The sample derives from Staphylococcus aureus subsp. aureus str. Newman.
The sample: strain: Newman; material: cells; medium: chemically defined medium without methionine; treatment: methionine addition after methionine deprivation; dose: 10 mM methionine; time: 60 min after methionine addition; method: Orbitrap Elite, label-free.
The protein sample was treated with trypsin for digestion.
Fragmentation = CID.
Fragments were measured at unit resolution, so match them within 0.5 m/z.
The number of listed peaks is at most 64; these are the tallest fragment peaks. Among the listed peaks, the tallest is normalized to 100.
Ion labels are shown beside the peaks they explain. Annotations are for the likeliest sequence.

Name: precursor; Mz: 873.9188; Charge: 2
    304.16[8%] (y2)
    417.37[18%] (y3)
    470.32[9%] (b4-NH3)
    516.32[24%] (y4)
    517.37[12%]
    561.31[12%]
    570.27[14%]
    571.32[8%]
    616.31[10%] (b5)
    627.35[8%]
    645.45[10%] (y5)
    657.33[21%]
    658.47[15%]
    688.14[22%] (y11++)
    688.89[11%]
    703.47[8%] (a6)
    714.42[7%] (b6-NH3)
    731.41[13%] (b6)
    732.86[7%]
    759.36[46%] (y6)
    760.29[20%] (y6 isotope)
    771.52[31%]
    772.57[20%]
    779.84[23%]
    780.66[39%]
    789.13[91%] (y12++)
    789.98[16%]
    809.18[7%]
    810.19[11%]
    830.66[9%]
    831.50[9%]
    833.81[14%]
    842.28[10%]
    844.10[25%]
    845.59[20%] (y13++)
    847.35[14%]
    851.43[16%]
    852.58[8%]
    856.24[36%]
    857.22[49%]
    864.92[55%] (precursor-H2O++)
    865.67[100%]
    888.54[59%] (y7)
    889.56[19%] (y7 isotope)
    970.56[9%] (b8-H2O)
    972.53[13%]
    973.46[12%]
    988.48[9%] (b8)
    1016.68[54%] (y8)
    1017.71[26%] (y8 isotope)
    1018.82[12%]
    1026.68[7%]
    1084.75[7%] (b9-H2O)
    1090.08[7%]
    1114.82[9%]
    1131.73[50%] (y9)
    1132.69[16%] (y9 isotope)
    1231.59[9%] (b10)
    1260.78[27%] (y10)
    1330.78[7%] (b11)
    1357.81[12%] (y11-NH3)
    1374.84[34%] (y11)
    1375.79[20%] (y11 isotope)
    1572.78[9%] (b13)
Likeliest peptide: GLW[Oxidation]NEDKENEVIER - very likely, 85%
Modifications: oxidation on W3
Formula: C74H115N21O28
Calculated monoisotopic mass: 1745.8220 Da
Error: +0.6 ppm
Share of listed intensity explained: 55%
Cleavages seen: 13 of 13
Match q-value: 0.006
Protein's organism: Staphylococcus aureus
Residues whose order the peaks leave open: none